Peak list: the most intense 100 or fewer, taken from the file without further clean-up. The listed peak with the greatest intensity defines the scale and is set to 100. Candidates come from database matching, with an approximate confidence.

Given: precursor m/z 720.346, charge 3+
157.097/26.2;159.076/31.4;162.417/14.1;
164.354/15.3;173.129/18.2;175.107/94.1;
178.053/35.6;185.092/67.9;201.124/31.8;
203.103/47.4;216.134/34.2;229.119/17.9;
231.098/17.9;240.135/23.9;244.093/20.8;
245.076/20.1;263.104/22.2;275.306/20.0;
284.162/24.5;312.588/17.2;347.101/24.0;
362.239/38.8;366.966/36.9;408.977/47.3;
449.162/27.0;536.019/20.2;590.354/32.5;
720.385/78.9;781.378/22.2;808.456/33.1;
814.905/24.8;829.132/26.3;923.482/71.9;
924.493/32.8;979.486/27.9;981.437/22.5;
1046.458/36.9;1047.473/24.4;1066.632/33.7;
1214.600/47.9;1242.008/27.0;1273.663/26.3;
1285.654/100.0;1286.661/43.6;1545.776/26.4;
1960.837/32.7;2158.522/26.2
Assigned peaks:
mz,ion
362.239,y3
590.354,y5
808.456,y7
923.482,y8
1214.600,y10
1285.654,y11
814.905,y14^2+
203.103,b2
185.092,b2-18
284.162,b3-18
175.107,a2
173.129,internal-TV-28
201.124,internal-TV
216.134,internal-SK
229.119,internal-DI
244.093,internal-QD
263.104,internal-FD
924.493,y8 iso1
1286.661,y11 iso1
Best hit: TTVDNSQQAYQDAFDISKK
Certainty: 0.90
Modifications: none
Elemental formula: C92H143N25O35
Theoretical neutral mass: 2158.0178 Da
Matched intensity: 51%
Backbone bonds with an ion: 8 of 18
Residues whose order the peaks leave open: V3-N5, S6-Q8, Y10-Q11, A13-F14, D15-I16, S17-K19

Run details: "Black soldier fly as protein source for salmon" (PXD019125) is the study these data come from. Taxonomy: Salmo salar. Sample conditions: material: skin mucus; time: 7 weeks of feeding. Proteins were digested with trypsin. Measured on Q Exactive (HCD).